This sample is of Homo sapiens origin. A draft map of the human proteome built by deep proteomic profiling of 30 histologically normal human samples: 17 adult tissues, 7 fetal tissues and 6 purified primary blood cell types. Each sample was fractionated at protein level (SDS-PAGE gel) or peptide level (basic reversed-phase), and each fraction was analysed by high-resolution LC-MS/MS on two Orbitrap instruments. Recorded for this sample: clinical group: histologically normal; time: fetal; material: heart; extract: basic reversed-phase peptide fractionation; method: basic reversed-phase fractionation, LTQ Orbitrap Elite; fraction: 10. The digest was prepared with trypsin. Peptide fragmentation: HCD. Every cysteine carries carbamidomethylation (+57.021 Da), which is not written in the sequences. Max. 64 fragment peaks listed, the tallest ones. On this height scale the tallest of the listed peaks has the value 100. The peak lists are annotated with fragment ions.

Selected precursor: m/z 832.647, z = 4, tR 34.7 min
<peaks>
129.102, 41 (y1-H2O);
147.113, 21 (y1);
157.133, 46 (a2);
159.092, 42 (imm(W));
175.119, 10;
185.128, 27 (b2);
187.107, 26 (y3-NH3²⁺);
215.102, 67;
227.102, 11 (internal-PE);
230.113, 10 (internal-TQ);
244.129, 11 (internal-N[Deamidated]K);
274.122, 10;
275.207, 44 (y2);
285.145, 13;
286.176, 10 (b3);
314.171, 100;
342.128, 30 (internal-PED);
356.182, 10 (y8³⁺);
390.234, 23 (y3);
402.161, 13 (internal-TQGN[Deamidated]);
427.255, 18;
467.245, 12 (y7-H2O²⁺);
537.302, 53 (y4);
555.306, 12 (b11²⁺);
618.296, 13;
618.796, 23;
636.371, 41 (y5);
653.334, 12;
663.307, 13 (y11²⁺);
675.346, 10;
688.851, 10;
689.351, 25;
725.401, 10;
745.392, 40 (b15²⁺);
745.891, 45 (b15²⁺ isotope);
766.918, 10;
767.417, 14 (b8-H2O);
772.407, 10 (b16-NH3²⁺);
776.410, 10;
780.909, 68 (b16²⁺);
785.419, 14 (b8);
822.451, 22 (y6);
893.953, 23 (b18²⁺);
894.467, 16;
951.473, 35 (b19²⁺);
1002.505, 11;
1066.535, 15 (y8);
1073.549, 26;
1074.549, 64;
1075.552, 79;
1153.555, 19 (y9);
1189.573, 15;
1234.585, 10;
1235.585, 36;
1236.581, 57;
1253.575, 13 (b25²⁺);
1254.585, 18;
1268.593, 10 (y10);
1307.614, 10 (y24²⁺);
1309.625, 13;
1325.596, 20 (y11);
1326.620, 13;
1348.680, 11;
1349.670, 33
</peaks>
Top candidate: AITQGN[Deamidated]KAPARPAPDAPEDTGDSDEWVFDKK
Probability: 70%
Alternative assignments: AITQ[Deamidated]GNKAPARPAPDAPEDTGDSDEWVFDKK (confidence 30%)
The peaks do not settle the modification site.
Protein's organism: Homo sapiens